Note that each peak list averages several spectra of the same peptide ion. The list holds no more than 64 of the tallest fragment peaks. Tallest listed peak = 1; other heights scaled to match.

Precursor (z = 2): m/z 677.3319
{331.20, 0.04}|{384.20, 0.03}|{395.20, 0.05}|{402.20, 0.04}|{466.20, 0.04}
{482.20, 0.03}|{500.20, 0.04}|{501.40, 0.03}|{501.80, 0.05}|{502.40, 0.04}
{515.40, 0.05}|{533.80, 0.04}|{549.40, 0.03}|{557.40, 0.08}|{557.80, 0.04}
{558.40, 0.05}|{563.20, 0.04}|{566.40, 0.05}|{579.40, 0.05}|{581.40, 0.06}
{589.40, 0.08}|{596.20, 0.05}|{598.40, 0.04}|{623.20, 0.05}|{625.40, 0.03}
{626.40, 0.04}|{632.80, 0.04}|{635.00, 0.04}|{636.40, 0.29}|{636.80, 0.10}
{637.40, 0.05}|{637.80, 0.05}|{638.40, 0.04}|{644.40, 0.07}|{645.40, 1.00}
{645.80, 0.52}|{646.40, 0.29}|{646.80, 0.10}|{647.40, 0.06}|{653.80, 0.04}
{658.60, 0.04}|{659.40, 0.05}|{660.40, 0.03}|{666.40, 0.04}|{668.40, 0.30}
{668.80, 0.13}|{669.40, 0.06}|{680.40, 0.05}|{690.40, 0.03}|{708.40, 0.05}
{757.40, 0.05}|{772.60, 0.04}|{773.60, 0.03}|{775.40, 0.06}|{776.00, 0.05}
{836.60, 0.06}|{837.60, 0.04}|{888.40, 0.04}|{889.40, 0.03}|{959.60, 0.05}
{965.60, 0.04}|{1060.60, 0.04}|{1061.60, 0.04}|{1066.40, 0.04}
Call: SAETEKELATM(+15.99)K
Confidence: high
Alternatives: n/a
Modifications: oxidation on M11 | Chemical formula: C55H96N14O23S | Explained intensity: 23%
Annotation:
| m/z | ion |
|---|---|
| 395.20 | y3 |
| 579.40 | y5 |
| 708.40 | y6 |
| 836.60 | y7 |
| 965.60 | y8 |
| 646.40 | b6 |
| 775.40 | b7 |
| 959.60 | b9 |
| 1060.60 | b10 |
| 690.40 | y6-H2O |
| 589.40 | y10-H2O++ |
| 500.20 | b5-H2O |
| 757.40 | b7-H2O |
| 668.40 | parent-H2O++ |
| 837.60 | y7 isotope |

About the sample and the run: The sample under study is from Danio rerio. The spectra were recorded with CID fragmentation. Fragment m/z values are accurate only to about 0.5.